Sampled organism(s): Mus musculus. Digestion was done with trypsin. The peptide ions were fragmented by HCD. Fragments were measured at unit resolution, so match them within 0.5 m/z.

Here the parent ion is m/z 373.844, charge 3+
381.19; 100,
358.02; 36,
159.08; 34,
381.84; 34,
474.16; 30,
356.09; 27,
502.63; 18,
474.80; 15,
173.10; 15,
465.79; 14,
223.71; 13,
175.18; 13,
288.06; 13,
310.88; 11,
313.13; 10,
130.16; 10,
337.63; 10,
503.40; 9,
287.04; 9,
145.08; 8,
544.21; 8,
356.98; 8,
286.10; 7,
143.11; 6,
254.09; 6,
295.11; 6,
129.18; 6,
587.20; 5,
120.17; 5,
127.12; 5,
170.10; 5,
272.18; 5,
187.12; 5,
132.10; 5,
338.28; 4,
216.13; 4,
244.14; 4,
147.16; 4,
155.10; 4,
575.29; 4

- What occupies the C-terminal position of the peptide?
  Arginine, i.e. R.

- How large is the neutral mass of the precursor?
  Mass (neutral) 1118.510 Da, computed as (m/z − 1.00728) × 3.

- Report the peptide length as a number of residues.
  It has 9 residues.

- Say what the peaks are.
  175.18 = y(1) +R, 381.19 = y(6) 2+, 474.16 = y(7) 2+ +W, 502.63 = y(8) 2+ +G, 173.10 = b(2) +DG, 155.10 = b(2)-H2O, 145.08 = a(2), 223.71 = b(4) 2+ or y(3) 2+, 337.63 = b(6) 2+ or y(5) 2+, 159.08 = imm(W)

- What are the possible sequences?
  DGWSLDRDR, 99%

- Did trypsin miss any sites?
  Yes, 1; the enzyme did not cut after R7.